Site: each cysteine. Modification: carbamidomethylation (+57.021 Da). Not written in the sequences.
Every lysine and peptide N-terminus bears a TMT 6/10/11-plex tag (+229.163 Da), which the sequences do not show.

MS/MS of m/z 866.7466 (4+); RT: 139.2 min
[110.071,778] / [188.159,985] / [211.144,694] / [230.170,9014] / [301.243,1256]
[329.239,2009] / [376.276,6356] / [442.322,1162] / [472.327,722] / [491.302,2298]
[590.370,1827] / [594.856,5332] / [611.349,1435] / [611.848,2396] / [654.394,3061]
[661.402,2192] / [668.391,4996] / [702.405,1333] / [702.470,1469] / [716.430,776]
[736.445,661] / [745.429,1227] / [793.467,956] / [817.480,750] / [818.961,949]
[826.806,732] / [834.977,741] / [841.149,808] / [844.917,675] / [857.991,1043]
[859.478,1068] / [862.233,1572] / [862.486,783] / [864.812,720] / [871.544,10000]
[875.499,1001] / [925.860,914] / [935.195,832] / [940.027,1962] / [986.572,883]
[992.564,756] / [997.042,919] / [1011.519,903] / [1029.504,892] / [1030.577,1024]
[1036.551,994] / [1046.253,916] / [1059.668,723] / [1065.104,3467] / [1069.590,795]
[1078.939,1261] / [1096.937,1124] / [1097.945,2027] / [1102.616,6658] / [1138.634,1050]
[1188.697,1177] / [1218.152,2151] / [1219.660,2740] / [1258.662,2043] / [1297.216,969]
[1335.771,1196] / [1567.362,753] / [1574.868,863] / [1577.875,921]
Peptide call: VLMEKEFPGFLENQKDPLAVDK, 99%
Elemental formula: C148[13C]16H263N31[15N]4O43S
Error: -1.0 ppm
Explained intensity: 60%
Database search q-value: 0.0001
Stretches of unproven order: M3-E4, P8-G9, Q14-K15, P17-L18
Peak annotations: 376.276 y1, 491.302 y2, 590.370 y3, 661.402 y4, 871.544 y6, 986.572 y7, 736.445 y9²⁺, 793.467 y10²⁺, 857.991 y11²⁺, 1065.104 y15²⁺, 1138.634 y16²⁺, 329.239 b1, 442.322 b2, 702.405 b4, 1059.668 b5, 1188.697 b6, 594.856 b6²⁺, 1335.771 b7, 668.391 b7²⁺, 745.429 b9²⁺, 818.961 b10²⁺, 875.499 b11²⁺, 940.027 b12²⁺, 997.042 b13²⁺, 826.806 b15³⁺, 1297.216 b16²⁺, 935.195 b18³⁺, 301.243 a1, 862.486 prec-NH3⁴⁺, 211.144 internal PL, 230.170 whole tag

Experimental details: Sample from Felis catus. Sample conditions: material: kidney medulla. Digested with trypsin. Run on Orbitrap Fusion Lumos.